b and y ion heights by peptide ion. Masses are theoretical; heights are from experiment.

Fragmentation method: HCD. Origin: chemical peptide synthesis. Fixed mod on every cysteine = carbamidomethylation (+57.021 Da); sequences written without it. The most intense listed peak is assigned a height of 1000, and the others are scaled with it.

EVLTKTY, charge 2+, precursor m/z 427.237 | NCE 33
512.271	1000 = y4
411.224	809 = y3
182.081	383 = y1
283.129	383 = y2
625.356	383 = y5
229.118	277 = b2
313.181	255 = y5++

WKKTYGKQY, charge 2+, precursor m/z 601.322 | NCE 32
887.462	1000 = y7
510.785	810 = b8++
315.182	360 = b2
759.367	330 = y6
892.504	310 = b7
446.756	230 = b7++
508.282	230 = y8++
310.140	220 = y2
182.081	190 = y1
658.320	190 = y5
1015.557	190 = y8
495.256	180 = y4
707.388	140 = b5
438.235	130 = y3
544.324	130 = b4
443.277	80 = b3
444.235	60 = y7++
764.409	40 = b6

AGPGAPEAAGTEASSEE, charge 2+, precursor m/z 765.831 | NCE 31
354.177	1000 = b5
148.060	520 = y1
722.347	310 = b9
283.140	270 = b4
651.310	260 = b8
277.103	220 = y2
1009.458	220 = b12
1177.485	220 = y12
580.273	210 = b7
226.119	190 = b3
364.135	170 = y3
1080.496	140 = b13
522.204	120 = y5
451.167	110 = y4
809.316	90 = y8
1167.528	80 = b14
779.368	70 = b10